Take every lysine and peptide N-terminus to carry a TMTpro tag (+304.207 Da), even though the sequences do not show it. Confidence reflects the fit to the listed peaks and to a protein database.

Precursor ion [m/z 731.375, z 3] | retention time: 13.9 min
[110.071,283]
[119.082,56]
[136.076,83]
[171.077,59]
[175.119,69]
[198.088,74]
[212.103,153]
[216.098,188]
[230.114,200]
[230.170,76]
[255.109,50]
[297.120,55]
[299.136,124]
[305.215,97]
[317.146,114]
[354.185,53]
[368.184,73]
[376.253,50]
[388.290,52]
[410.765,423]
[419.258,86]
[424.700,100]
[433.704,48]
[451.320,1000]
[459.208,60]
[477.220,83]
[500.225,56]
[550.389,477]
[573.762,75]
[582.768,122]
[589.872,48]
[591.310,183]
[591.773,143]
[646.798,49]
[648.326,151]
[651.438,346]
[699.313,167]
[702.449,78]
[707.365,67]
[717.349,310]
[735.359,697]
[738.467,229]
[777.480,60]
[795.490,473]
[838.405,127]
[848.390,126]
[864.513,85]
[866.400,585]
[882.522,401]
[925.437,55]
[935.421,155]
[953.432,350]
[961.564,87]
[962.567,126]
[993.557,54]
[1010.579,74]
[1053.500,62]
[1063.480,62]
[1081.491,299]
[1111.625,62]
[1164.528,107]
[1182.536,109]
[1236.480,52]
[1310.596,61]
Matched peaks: int SQ-H2O 198.088; int QT-H2O 212.103; int SQ 216.098; int QT 230.114; int SQT-H2O 299.136; tag ion 305.215; int SQT 317.146; b1 419.258; y1 451.320; y2 550.389; b3 591.310; b4 648.326; y3 651.438; a5 707.365; b5-H2O 717.349; b5 735.359; y4 738.467; y5-H2O 777.480; y5 795.490; a6 838.405; b6-H2O 848.390; y6-H2O 864.513; b6 866.400; y6 882.522; a7 925.437; b7-H2O 935.421; b7 953.432; y7-NH3 993.557; y7 1010.579; a8 1053.500; b8-H2O 1063.480; b8 1081.491; y8 1111.625; b9-H2O 1164.528; b9 1182.536; b10 1310.596
Shortlist:
1) NGDGSMSQTQSGSTVK - 0.99
Modified residues: only the fixed ones
Theoretical neutral mass: 2191.1036 Da
Cleavages seen: 14 of 15
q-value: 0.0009
Organism: Achromobacter lyticus
Observed mass: 2191.103 Da
Peptide ends: one end was not made by the enzyme
Residues the ladder does not order: G2-D3

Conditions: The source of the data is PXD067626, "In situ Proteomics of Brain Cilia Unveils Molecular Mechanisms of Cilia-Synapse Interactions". Species sampled: Mus musculus. Conditions of this sample: extract: streptavidin-enriched biotinylated proteins; fraction: fraction 3. Proteins were digested with trypsin. Dissociation method: HCD.